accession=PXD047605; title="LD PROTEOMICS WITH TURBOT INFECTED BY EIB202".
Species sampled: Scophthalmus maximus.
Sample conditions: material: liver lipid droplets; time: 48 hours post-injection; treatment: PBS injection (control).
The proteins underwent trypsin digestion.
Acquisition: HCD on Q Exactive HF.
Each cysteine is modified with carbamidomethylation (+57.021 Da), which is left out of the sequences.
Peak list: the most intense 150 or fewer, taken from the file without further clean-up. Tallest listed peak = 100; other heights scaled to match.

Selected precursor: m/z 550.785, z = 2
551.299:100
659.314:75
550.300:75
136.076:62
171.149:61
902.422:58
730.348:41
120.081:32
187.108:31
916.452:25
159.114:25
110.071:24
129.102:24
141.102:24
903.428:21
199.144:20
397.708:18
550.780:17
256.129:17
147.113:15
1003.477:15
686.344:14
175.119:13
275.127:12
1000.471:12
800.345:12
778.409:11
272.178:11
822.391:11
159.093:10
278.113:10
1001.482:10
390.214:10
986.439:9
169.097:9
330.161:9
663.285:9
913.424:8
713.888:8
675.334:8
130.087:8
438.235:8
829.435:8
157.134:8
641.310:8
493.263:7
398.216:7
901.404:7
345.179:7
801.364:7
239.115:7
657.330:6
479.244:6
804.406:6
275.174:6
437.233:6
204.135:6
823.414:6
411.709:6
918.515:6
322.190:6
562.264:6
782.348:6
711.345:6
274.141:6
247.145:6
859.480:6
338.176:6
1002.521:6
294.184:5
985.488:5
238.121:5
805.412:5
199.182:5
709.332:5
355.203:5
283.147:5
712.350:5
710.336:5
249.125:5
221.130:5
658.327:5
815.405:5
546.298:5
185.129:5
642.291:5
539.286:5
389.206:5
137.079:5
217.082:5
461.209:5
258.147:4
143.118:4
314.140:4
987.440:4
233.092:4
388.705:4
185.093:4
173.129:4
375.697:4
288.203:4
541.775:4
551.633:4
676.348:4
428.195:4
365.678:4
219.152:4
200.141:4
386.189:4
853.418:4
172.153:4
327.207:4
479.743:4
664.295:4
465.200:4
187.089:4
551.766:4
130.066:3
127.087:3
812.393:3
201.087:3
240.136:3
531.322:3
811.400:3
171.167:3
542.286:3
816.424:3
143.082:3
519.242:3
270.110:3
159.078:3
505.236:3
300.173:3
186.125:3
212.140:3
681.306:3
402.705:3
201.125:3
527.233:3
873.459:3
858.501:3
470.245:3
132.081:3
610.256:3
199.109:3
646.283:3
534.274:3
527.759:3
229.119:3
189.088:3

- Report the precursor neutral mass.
  1099.555 Da [(m/z − 1.00728) × 2].

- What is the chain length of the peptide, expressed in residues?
  10 residues long.

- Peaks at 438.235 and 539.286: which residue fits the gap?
  The peaks are 101.051 apart, matching threonine (T) with residue mass 101.048.

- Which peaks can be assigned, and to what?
  y1 = 147.113 | y2 = 204.135 | y3 = 275.174 | y4 = 438.235 | y5 = 539.286 | y6 = 686.344 | y7 = 815.405 | y8 = 902.422 | b2 = 199.144 | y1-H2O = 129.102 | y1-NH3 = 130.087 | y2-H2O = 186.125 | y2-NH3 = 187.108 | y3-NH3 = 258.147 | a2 = 171.149 | precursor-H2O^2 = 541.775 | int. SEFT = 465.200 | imm. F = 120.081 | imm. Y = 136.076 | imm. Y+i = 137.079 | a2+i = 172.153 | y8+i = 903.428

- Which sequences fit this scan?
  - VVSEFTYAGK, probability 99%

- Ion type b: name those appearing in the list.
  b2.